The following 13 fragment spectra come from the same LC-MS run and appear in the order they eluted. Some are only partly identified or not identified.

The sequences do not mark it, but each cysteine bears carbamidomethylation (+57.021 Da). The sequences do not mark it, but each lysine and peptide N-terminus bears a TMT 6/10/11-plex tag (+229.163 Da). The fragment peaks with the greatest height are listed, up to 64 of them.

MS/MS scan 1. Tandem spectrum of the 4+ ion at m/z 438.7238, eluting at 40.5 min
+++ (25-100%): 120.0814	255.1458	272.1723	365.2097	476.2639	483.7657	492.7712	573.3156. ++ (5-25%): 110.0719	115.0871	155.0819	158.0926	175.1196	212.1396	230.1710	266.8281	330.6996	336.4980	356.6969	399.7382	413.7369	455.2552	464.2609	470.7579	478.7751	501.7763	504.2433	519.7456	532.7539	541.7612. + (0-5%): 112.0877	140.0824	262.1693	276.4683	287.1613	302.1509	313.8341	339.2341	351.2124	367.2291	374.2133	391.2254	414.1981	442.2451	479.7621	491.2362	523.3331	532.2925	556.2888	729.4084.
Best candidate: HRHS(+79.97)PTGPPGFPR
Match confidence: 99%
Explained intensity: 74% | Bonds covered: 9 of 12 | Source protein: RNA-binding protein 10 (Rbm10, Q99KG3) | Taxon: Mus musculus
Peak assignments: b4-H3PO4++ (365.2097), y5 (573.3156), y2-NH3 (255.1458), b7-H3PO4++ (492.7712), F immonium (120.0814), y4 (476.2639), y2 (272.1723), y1 (175.1196), b6-H2O++ (504.2433), b7-H2O++ (532.7539), b3++ (330.6996), H immonium (110.0719), int(GP) (155.0819), b5-H3PO4++ (413.7369), y1-NH3 (158.0926), b6-H3PO4++ (464.2609), whole tag (230.1710), b7++ (541.7612), int(PGF) (302.1509), y5-NH3 (556.2888), b4-H3PO4 (729.4084), b2++ (262.1693), y5++ (287.1613), b1 (367.2291), b4++ (414.1981), b2 (523.3331), R-NH3 immonium (112.0877), b4+++ (276.4683), a1 (339.2341)

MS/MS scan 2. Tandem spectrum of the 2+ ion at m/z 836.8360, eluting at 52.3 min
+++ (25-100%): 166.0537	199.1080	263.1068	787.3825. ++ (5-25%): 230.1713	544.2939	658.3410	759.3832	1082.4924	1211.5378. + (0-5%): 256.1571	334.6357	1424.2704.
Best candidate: GQEGGEPS(+79.97)EETPM(+15.99)
Match confidence: 80%
Not ruled out: GQEGGEPSEET(+79.97)PM(+15.99) (15%)
Too few site-determining ions to place the modification firmly.
Source protein: P2Y purinoceptor 12 (P2ry12, Q9CPV9) | Taxon: Mus musculus
Peak assignments (first sequence): y2 (263.1068), b6 (787.3825), y1 (166.0537), y2-CH4SO (199.1080), a6 (759.3832), b5 (658.3410), b3 (544.2939), b9-H3PO4 (1082.4924), whole tag (230.1713), b10-H3PO4 (1211.5378)

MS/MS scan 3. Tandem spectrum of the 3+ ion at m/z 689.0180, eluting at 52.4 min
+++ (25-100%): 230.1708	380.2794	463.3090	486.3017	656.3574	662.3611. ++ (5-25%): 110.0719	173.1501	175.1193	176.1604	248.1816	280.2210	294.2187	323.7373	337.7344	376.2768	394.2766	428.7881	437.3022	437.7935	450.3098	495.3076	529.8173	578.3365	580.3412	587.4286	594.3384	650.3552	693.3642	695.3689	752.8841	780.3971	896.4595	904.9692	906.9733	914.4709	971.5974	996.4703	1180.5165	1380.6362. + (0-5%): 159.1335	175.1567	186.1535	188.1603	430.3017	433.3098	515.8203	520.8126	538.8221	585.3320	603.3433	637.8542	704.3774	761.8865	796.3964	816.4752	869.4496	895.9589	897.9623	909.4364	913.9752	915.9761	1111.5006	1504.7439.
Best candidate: KSLS(+79.97)DSESDDSK
Match confidence: 99%
Explained intensity: 60% | Bonds covered: 11 of 11 | Source protein: Chromobox protein homolog 3 (Cbx3, P23198) | Taxon: Mus musculus
Peak assignments: p-H3PO4+++ (656.3574), b5-H3PO4++ (486.3017), whole tag (230.1708), y2 (463.3090), y3 (578.3365), y7 (996.4703), y5 (780.3971), b10-H3PO4++ (752.8841), b4-H3PO4++ (428.7881), b7-H3PO4++ (594.3384), b2++ (337.7344), b9-H3PO4++ (695.3689), y1 (376.2768), b3++ (394.2766), y4 (693.3642), b1++ (294.2187), b1 (587.4286), b6-H3PO4++ (529.8173), b5-H3PO4 (971.5974), y9-H3PO4 (1180.5165), y11-H3PO4 (1380.6362), b8-H3PO4++ (637.8542), y8 (1111.5006), b10-H3PO4 (1504.7439), b11-H3PO4++ (796.3964), y6 (909.4364)

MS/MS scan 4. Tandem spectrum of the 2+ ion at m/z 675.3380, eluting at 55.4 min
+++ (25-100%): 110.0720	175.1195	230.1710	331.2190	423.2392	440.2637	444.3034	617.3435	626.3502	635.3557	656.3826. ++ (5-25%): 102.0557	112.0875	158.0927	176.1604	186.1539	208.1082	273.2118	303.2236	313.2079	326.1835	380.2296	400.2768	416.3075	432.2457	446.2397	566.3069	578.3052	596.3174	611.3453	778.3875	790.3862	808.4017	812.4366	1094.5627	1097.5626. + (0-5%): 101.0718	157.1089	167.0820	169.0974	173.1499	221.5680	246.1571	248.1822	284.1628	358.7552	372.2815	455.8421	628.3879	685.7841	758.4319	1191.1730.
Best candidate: TLPDSS(+79.97)PPAR
Match confidence: 90%
Not ruled out: TLPDS(+79.97)SPPAR (10%)
Too few site-determining ions to place the modification firmly.
Explained intensity: 62% | Bonds covered: 6 of 9 | Source protein: E3 ubiquitin-protein ligase NEURL1B (Neurl1b, Q0MW30) | Taxon: Mus musculus
Peak assignments (first sequence): y4 (440.2637), whole tag (230.1710), b1 (331.2190), b2 (444.3034), b4 (656.3826), y1 (175.1195), y4-NH3 (423.2392), p-H3PO4++ (626.3502), b6-H3PO4 (812.4366), y6-H3PO4 (596.3174), a1 (303.2236), y3-NH3 (326.1835), a2 (416.3075), R-NH3 immonium (112.0875), y8-H3PO4 (808.4017), y1-NH3 (158.0927), a4 (628.3879), y2 (246.1571), int(PA) (169.0974), y1-H2O (157.1089)

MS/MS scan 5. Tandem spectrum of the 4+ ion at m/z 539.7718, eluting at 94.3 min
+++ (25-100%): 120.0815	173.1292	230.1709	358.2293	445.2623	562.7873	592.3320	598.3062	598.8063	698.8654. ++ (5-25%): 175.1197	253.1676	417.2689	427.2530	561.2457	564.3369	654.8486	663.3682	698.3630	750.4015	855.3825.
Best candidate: QSFASLALRPQS(+79.97)PCER
Match confidence: 99%
Explained intensity: 87% | Bonds covered: 7 of 15 | Source protein: Ankyrin 3, epithelial (Ank3, S4R2S8) | Taxon: Mus musculus
Peak assignments: F immonium (120.0815), b2 (445.2623), b3 (592.3320), y10-H3PO4++ isotope (598.8063), whole tag (230.1709), y9-H3PO4++ (562.7873), y10-H3PO4++ (598.3062), b1 (358.2293), b4 (663.3682), y4 (561.2457), y1 (175.1197), y7-H3PO4 (855.3825), y11-H3PO4++ (654.8486), b2-H2O (427.2530), b5 (750.4015), y12-H3PO4++ (698.3630), a2 (417.2689), a3 (564.3369)

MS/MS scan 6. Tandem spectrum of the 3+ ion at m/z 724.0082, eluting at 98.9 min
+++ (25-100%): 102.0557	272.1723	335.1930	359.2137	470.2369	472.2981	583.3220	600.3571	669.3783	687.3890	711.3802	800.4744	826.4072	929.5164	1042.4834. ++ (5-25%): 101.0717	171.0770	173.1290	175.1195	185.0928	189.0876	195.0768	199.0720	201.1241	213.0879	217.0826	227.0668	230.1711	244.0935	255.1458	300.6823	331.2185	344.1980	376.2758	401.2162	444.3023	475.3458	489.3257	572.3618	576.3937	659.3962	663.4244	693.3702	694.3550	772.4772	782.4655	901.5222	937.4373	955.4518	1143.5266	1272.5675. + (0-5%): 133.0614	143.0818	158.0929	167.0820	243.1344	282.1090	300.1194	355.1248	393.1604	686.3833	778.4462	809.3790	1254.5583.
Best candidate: EIQSLETSEDQLS(+79.97)EPR
Match confidence: 99%
Explained intensity: 80% | Bonds covered: 9 of 15 | Source protein: Transmembrane protein 108 (Tmem108, Q8BHE4) | Taxon: Mus musculus
Peak assignments: b4 (687.3890), y2 (272.1723), b3 (600.3571), b4-H2O (669.3783), b2 (472.2981), b1 (359.2137), y6-H3PO4 (711.3802), y7-H3PO4 (826.4072), E immonium (102.0557), b6 (929.5164), y4-H3PO4 (470.2369), b5 (800.4744), y9-H3PO4 (1042.4834), y1 (175.1195), y8-H3PO4 (955.4518), int(TS-H2O) (171.0770), y10-H3PO4 (1143.5266), a4 (659.3962), y2-NH3 (255.1458), int(SL-CO) (173.1290), whole tag (230.1711), a5 (772.4772), int(TS) (189.0876), b5-H2O (782.4655), int(SE) (217.0826), Q immonium (101.0717), int(DQ) (244.0935), a2 (444.3023), a6 (901.5222), y11-H3PO4 (1272.5675), y3 (401.2162), a3 (572.3618), a1 (331.2185), int(SE-H2O) (199.0720), int(SL) (201.1241), y1-NH3 (158.0929), int(LE) (243.1344)

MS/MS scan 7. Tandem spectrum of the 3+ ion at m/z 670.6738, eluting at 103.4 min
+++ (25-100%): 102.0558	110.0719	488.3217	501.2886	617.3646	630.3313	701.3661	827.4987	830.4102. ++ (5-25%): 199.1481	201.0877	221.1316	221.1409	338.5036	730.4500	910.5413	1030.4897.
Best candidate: AEAEAEATT(+79.97)PIELISR
Match confidence: 95%
Explained intensity: 83% | Bonds covered: 8 of 15 | Source protein: Protein turtle homolog B (Igsf9b, E9PZ19) | Taxon: Mus musculus
Peak assignments: b4 (630.3313), y7 (827.4987), b5 (701.3661), b6 (830.4102), E immonium (102.0558), y5 (617.3646), b3 (501.2886), y4 (488.3217), int(EA) (201.0877), y8-H3PO4 (910.5413), y6 (730.4500)

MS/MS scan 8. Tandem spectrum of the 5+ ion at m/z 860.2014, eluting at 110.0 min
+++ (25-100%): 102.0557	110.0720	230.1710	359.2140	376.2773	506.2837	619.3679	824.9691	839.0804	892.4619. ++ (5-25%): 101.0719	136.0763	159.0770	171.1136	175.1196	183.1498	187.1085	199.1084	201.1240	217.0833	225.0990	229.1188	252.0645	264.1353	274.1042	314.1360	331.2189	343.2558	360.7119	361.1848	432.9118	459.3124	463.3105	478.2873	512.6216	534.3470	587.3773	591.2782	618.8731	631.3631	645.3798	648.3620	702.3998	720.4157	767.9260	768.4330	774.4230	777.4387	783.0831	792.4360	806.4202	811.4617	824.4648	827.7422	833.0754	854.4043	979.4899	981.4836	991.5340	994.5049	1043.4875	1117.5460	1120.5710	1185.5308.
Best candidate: ERMCTVVY(+79.97)FDDCMSIHQCKISCESMGASK
Match confidence: 30%
Not ruled out: ERMCT(+79.97)VVYFDDCMSIHQCKISCESMGASK (15%); ERMCTVVYFDDCMS(+79.97)IHQCKISCESMGASK (5%)
Too few site-determining ions to place the modification firmly.
Peak assignments (first sequence): H immonium (110.0720), whole tag (230.1710), E immonium (102.0557), y1 (376.2773), b1 (359.2140), y2 (463.3105), y3 (534.3470), a1 (331.2189), Q immonium (101.0719), Y immonium (136.0763)

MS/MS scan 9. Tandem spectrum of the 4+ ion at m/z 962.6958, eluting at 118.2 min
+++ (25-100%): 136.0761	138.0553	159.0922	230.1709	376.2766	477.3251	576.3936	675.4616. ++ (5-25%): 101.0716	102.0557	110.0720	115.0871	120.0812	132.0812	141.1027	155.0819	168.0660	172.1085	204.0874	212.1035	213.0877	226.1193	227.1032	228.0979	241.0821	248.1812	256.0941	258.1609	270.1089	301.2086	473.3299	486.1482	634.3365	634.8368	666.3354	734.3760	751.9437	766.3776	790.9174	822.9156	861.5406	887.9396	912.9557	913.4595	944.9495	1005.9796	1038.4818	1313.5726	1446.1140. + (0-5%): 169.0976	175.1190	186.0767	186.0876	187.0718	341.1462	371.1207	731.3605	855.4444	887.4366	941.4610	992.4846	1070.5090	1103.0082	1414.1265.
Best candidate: M(+15.99)GPFVERGPDEAIEDGEEGS(+79.97)EDDAEWVVTK
Match confidence: 90%
Explained intensity: 52% | Bonds covered: 10 of 29 | Source protein: EH domain-containing protein 2 (Ehd2, Q8BH64) | Taxon: Mus musculus
Peak assignments: W immonium (159.0922), y3 (576.3936), y2 (477.3251), whole tag (230.1709), y1 (376.2766), y4 (675.4616), E immonium (102.0557), int(GP) (155.0819), y5 (861.5406), b13++ (822.9156), b12++ (766.3776), int(PD) (213.0877), b15++ (944.9495), F immonium (120.0812), int(GPD) (270.1089), b10++ (666.3354), b14++ (887.4366), int(GE) (187.0718)

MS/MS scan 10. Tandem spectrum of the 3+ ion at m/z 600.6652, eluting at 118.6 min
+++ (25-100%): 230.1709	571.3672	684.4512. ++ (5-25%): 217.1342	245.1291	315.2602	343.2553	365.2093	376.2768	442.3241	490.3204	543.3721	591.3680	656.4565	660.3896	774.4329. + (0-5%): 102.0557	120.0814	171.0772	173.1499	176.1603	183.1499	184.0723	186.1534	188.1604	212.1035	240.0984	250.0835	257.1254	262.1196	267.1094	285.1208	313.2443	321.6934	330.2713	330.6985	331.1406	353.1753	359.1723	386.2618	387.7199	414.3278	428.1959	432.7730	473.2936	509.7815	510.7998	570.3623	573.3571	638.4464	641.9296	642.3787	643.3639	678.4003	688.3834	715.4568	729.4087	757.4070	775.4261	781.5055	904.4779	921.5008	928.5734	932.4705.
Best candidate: IVEIPFNS(+79.97)TNK
Match confidence: 95%
Explained intensity: 85% | Bonds covered: 9 of 10 | Source protein: Sodium/potassium-transporting ATPase subunit alpha-1 (Atp1a1, Q8VDN2) | Taxon: Mus musculus
Peak assignments: b3 (571.3672), b4 (684.4512), whole tag (230.1709), y2 (490.3204), y1 (376.2768), b1 (343.2553), b2 (442.3241), int(PF-CO) (217.1342), y5-H3PO4 (774.4329), a4 (656.4565), a3 (543.3721), y3 (591.3680), a1 (315.2602), int(PF) (245.1291), y4-H3PO4 (660.3896), y6-H3PO4 (921.5008), y2-NH3 (473.2936), F immonium (120.0814), int(PFN) (359.1723), E immonium (102.0557), a2 (414.3278), y5-H3PO4++ (387.7199), y5-NH3++ (428.1959), b5 (781.5055), y3-H2O (573.3571), y4-H3PO4++ (330.6985), y7-H3PO4++ (509.7815), b6 (928.5734), int(FN) (262.1196)

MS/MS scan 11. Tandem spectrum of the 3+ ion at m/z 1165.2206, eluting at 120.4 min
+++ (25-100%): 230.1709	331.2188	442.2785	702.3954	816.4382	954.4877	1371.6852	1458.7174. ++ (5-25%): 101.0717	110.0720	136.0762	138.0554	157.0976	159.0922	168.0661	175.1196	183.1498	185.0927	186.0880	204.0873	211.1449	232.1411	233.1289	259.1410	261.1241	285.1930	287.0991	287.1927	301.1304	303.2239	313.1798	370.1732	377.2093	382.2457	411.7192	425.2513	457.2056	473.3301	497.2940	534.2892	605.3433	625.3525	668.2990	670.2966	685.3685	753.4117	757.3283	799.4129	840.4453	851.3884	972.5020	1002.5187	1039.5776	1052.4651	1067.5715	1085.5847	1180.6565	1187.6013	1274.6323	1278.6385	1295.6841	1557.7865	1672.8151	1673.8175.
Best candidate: TPS(+79.97)QQSNILDNGQEDVSPSGQWNPYPLGR
Match confidence: 95%
Explained intensity: 84% | Bonds covered: 17 of 28 | Source protein: Leucine-rich repeat-containing protein 7 (Lrrc7, Q80TE7) | Taxon: Mus musculus
Peak assignments: y4 (442.2785), y6 (702.3954), y12 (1371.6852), b1 (331.2188), y13 (1458.7174), y7 (816.4382), whole tag (230.1709), b7-H3PO4 (954.4877), y1 (175.1196), y2 (232.1411), y8 (1002.5187), b8-H3PO4 (1067.5715), y4-NH3 (425.2513), int(PSGQ) (370.1732), b4-H3PO4 (625.3525), b3-H3PO4 (497.2940), b9-H3PO4 (1180.6565), b5-H3PO4 (753.4117), b10-H3PO4 (1295.6841), int(PL-CO) (183.1498), a1 (303.2239), Q immonium (101.0717), int(GQ) (186.0880), int(SP) (185.0927), int(SP-CO) (157.0976), y7-NH3 (799.4129), int(PSGQWN) (670.2966), Y immonium (136.0762), y10 (1187.6013), b7 (1052.4651), y5 (605.3433), int(PL) (211.1449), y15 isotope (1673.8175), int(PY) (261.1241), y14 (1557.7865), b9 (1278.6385), y6-NH3 (685.3685), y15 (1672.8151), b6-H3PO4 (840.4453), int(PY-CO) (233.1289), W immonium (159.0922), y11 (1274.6323), int(DNG) (287.0991), int(WN) (301.1304), b5 (851.3884)

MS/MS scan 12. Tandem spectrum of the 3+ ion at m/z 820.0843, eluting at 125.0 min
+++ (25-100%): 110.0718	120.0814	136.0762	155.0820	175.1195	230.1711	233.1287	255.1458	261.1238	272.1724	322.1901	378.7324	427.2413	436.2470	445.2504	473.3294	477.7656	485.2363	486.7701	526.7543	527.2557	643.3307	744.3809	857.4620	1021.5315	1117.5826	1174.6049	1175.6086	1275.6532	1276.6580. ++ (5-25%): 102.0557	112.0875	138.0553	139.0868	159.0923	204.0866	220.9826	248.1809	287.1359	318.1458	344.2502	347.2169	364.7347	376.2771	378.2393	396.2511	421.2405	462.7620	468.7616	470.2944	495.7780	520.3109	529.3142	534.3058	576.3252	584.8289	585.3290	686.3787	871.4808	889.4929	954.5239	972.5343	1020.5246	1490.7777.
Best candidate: RTSS(+79.97)LDTITGPYLTGQWPR
Match confidence: 75%
Not ruled out: RTS(+79.97)SLDTITGPYLTGQWPR (20%)
Too few site-determining ions to place the modification firmly.
Source protein: Glucocorticoid-induced transcript 1 protein (Glcci1, Q8K3I9) | Taxon: Mus musculus
Peak assignments (first sequence): b6-H3PO4++ (436.2470), y6 (744.3809), whole tag (230.1711), int(PY-CO) (233.1287), y11 isotope (1276.6580), b4-H3PO4++ (322.1901), y7 (857.4620), y2-NH3 (255.1458), y1 (175.1195), b7-H3PO4++ (486.7701), Y immonium (136.0762), y5 (643.3307), y2 (272.1724), b6++ (485.2363), y11 (1275.6532), y9 (1117.5826), y10 (1174.6049), int(GP) (155.0820), b7-H2O++ isotope (527.2557), b7-H2O++ (526.7543), int(PY) (261.1238), y8 isotope (1021.5315), b5-H3PO4++ (378.7324), y8 (1020.5246), int(TGQ) (287.1359), b7-H3PO4 (972.5343), R-NH3 immonium (112.0875), b6-H3PO4 (871.4808), b2-NH3 (470.2944), W immonium (159.0923), int(GPY) (318.1458)

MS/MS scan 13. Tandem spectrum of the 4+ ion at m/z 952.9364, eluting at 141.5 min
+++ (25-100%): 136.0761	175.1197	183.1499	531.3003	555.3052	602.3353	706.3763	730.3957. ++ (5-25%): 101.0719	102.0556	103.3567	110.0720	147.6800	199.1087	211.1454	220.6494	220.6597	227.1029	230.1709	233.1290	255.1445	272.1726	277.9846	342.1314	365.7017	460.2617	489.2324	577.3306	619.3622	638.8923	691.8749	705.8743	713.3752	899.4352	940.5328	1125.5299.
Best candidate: ETAAQPLPLYDTPYEPEDEGAS(+79.97)PEGEGTPWPR
Match confidence: 40%
Not ruled out: ETAAQPLPLYDT(+79.97)PYEPEDEGASPEGEGTPWPR (20%); ETAAQPLPLY(+79.97)DTPYEPEDEGASPEGEGTPWPR (15%); ETAAQPLPLYDTPY(+79.97)EPEDEGASPEGEGTPWPR (15%)
Too few site-determining ions to place the modification firmly.
Source protein: SH2 domain-containing adapter protein F (Shf, Q8CG80) | Taxon: Mus musculus
Peak assignments (first sequence): b5 (730.3957), b4 (602.3353), b3 (531.3003), int(PL-CO) (183.1499), Y immonium (136.0761), y1 (175.1197), y4 (555.3052), whole tag (230.1709), y6 (713.3752), y2 (272.1726), y8 (899.4352), b7 (940.5328), int(PLYD) (489.2324), Q immonium (101.0719), int(TP) (199.1087), y10 (1125.5299), int(PED) (342.1314), b2 (460.2617), y2-NH3 (255.1445), int(EP) (227.1029), int(PL) (211.1454), E immonium (102.0556)

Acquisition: Material from Mus musculus was analysed. Phosphoproteomics of mouse models of neurodegeneration (CK-p25, 5XFAD, Tau P301S) in hippocampus and cortex, compared with wild-type or control mice. TMT-multiplexed peptides were enriched for phosphotyrosine, MAPK/CDK substrate motifs or global phosphopeptides. The sample: method: TMT labelled, phosphopeptide enrichment, LC-MS/MS. Proteolytic enzyme: trypsin. Peptide fragmentation: HCD.